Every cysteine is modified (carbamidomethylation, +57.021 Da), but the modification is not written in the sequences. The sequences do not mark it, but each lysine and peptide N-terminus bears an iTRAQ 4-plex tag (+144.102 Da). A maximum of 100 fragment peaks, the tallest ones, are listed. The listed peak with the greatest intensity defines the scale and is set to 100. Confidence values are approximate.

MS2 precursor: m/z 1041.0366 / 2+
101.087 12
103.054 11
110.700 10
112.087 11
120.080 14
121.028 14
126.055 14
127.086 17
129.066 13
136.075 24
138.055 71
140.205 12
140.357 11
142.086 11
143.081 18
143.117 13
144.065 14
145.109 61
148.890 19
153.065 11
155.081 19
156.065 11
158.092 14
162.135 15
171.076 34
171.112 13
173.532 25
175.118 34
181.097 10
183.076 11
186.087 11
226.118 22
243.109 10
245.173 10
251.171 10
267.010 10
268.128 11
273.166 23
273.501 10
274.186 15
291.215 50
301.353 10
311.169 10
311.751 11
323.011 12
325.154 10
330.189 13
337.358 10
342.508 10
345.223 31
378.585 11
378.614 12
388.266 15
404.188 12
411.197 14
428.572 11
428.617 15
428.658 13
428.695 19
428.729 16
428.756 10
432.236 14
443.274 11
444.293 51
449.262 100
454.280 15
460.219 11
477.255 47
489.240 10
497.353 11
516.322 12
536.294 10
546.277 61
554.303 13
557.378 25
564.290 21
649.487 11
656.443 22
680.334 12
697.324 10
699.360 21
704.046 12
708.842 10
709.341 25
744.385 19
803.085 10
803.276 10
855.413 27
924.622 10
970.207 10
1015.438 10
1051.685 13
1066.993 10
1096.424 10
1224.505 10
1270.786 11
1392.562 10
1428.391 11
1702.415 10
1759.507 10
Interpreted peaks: 175.12 y1 +R; 274.19 y2 +V; 345.22 y3 +A; 444.29 y4 +V; 557.38 y5 +I; 656.44 y6 +V; 273.17 b1 +Q; 330.19 b2 +G; 477.26 b3 +F; 564.29 b4 +S; 855.41 b6 +YQ; 1015.44 b7 +C; 158.09 y1-NH3; 546.28 b4-H2O; 709.34 b5-H2O; 245.17 a1; 449.26 a3; 536.29 a4; 411.20 PQGQ internal; 112.09 immonium R-NH3; 120.08 immonium F; 136.08 immonium Y; 145.11 whole tag
What it could be: {"QGFSYQCPQGQVIVAVR": "secure, 99%"}
Mods: only the fixed ones; Elemental formula: C89[13C]3H145N26[15N]O26S; Precursor mass error: -2.8 ppm; Matched intensity: 38%; Bond coverage: 12 of 16

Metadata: The sample originates from Homo sapiens. Sample conditions: material: brain vessel tissue; groups in itraq mix: control and three intracranial aneurysm subgroups (pooled). The proteins were cleaved with trypsin. Instrument: LTQ Orbitrap, HCD.